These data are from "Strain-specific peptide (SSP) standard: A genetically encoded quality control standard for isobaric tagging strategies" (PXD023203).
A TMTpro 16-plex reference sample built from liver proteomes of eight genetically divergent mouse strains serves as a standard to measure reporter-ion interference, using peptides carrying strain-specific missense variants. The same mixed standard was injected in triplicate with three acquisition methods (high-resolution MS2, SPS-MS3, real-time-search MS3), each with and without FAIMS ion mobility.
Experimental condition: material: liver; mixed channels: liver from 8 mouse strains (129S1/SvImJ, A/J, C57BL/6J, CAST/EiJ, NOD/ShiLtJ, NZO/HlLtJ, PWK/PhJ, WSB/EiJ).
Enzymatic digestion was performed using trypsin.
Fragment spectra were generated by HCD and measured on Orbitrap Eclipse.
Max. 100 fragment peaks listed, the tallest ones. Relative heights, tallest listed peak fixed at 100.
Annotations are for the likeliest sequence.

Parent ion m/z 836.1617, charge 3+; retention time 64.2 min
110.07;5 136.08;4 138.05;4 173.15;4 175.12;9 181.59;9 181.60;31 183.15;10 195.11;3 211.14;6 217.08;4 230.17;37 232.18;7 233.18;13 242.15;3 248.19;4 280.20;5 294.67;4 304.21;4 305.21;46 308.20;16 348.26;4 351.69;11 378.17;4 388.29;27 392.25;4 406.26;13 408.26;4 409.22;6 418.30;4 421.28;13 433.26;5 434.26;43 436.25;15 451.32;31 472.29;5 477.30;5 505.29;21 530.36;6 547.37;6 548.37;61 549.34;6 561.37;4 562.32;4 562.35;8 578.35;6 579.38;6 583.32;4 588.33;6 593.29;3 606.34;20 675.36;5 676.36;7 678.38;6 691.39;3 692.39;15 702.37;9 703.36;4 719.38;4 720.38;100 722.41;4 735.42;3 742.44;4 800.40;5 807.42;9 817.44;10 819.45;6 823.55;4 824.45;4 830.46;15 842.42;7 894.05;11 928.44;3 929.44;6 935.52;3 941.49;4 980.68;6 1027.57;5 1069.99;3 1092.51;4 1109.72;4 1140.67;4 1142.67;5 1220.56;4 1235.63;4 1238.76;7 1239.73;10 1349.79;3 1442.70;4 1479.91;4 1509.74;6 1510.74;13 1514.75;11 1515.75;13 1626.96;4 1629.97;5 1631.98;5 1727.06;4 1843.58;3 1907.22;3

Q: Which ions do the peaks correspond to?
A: 451.32: y1; 548.37: y2; 980.68: y3; 1109.72: y4; 1238.76: y5; 1479.91: y7; 894.05: y10++; 434.26: b1; 505.29: b2; 606.34: b3; 720.38: b4; 817.44: b5; 1027.57: b7; 1140.67: b8; 530.36: y2-H2O; 1349.79: y6-NH3; 588.33: b3-H2O; 702.37: b4-H2O; 703.36: b4-NH3; 800.40: b5-NH3; 406.26: a1; 477.30: a2; 578.35: a3; 692.39: a4; 308.20: internal PPI; 421.28: internal PPII; 549.34: internal PPIIQ; 678.38: internal PPIIQE; 691.39: internal EEK(+304.21); 819.45: internal QEEK(+304.21); 305.21: intact tag

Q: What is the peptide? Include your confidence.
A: (+304.21)-EATNPPIIQEEK(+304.21)PK(+304.21)
Estimated confidence: 99%
Also possible: nothing close
Probably mixed in: (+304.21)-AYSTDVC(+57.02)VPISR, 2+, precursor 836.44. Ions: 175.12: y1; 472.29: y4; 830.46: y7; 842.42: b5; 941.49: b6